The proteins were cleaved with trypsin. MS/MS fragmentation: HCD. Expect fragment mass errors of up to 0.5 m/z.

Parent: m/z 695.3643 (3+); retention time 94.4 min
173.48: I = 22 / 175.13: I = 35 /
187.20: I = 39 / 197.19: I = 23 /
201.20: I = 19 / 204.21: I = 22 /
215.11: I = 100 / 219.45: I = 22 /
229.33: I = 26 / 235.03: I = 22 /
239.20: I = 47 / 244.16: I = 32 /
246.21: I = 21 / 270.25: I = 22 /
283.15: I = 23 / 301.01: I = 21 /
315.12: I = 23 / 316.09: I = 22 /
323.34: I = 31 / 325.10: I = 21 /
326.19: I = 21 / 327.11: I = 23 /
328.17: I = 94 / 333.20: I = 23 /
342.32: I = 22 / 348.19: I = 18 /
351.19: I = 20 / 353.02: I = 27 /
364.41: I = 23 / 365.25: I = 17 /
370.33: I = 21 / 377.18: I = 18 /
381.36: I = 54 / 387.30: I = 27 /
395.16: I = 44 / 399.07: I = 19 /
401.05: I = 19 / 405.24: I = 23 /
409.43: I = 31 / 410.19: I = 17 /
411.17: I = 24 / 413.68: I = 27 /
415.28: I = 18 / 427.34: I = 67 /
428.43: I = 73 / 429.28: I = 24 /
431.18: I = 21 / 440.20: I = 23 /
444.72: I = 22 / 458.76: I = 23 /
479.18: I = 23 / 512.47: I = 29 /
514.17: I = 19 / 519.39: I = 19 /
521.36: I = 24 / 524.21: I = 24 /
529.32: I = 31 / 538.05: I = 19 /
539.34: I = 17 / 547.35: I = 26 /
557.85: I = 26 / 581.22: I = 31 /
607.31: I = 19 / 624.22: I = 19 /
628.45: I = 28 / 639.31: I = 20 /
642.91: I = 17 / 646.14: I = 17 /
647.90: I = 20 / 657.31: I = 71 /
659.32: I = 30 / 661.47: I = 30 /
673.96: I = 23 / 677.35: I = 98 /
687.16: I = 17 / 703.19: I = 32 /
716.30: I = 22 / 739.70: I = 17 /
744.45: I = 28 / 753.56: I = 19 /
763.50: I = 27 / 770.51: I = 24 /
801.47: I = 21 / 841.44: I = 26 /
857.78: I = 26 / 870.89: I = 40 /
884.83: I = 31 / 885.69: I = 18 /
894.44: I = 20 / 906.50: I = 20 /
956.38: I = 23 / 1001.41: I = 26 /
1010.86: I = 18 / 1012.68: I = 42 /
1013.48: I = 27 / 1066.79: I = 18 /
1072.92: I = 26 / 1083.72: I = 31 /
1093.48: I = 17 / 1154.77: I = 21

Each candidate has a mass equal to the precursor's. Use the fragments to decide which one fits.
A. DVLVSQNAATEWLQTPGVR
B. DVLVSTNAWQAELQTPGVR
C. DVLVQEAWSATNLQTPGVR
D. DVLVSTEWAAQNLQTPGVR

D

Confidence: very high
Matched peaks: 175.13 [y1]; 428.43 [y4]; 529.32 [y5]; 657.31 [y6]; 770.51 [y7]; 884.83 [y8]; 1012.68 [y9]; 1083.72 [y10]; 1154.77 [y11]; 215.11 [b2]; 328.17 [b3]; 427.34 [b4]; 744.45 [b7]; 1001.41 [b9]; 197.19 [b2-H2O]; 187.20 [a2]; 429.28 [y4 isotope]; 885.69 [y8 isotope]